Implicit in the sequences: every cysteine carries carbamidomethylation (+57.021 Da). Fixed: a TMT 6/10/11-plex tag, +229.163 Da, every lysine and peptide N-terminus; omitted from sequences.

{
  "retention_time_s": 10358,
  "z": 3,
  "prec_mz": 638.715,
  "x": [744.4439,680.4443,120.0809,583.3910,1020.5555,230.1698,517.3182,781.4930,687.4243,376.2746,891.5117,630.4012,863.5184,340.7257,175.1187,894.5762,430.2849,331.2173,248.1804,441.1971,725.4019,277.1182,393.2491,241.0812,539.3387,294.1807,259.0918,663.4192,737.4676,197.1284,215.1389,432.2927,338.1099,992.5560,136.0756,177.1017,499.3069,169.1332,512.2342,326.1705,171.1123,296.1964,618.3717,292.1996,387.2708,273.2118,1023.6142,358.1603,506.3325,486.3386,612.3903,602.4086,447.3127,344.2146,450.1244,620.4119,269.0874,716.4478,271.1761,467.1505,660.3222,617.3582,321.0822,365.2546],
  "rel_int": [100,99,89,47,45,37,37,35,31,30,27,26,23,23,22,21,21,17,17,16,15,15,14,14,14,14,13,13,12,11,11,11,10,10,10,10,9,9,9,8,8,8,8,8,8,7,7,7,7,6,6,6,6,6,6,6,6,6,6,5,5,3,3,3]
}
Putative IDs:
- TVSLGGFEITPPVVLR - 0.99
PTMs: only the fixed ones | Chemical formula: C86[13C]4H149N20[15N]O24 | Theoretical neutral mass: 1913.1189 Da | Backbone bonds with an ion: 14 of 15 | Source protein: Nucleophosmin (NPM1, P06748)
Fragment assignments: {"imm F": 120.0809, "int PV-CO": 169.1332, "int LG": 171.1123, "y1+": 175.1187, "int PV": 197.1284, "int IT": 215.1389, "cleaved tag": 230.1698, "y2-NH3+": 271.1761, "int FE": 277.1182, "y5++": 292.1996, "int PPV": 294.1807, "int PVV": 296.1964, "b1+": 331.2173, "y6++": 340.7257, "y3+": 387.2708, "int PPVV": 393.2491, "b2+": 430.2849, "y4+": 486.3386, "b3-H2O+": 499.3069, "int PPVVL": 506.3325, "b3+": 517.3182, "y5+": 583.3910, "a4+": 602.4086, "b4-H2O+": 612.3903, "b4+": 630.4012, "y6-NH3+": 663.4192, "y6+": 680.4443, "b5+": 687.4243, "a6+": 716.4478, "b6+": 744.4439, "y7+": 781.4930, "a7+": 863.5184, "b7+": 891.5117, "y8+": 894.5762, "a8+": 992.5560, "b8+": 1020.5555, "y9+": 1023.6142}

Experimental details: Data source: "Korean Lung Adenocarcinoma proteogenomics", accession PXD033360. The sample was prepared from Homo sapiens. Experimental condition: material: lung tissue; clinical group: never-smoker lung adenocarcinoma without EGFR or ALK alteration; extract: tryptic peptides, high-pH reversed-phase fraction, global proteome; fraction: 19. The peptides come from proteins digested with trypsin. Precursors were fragmented using HCD; instrument: Q Exactive.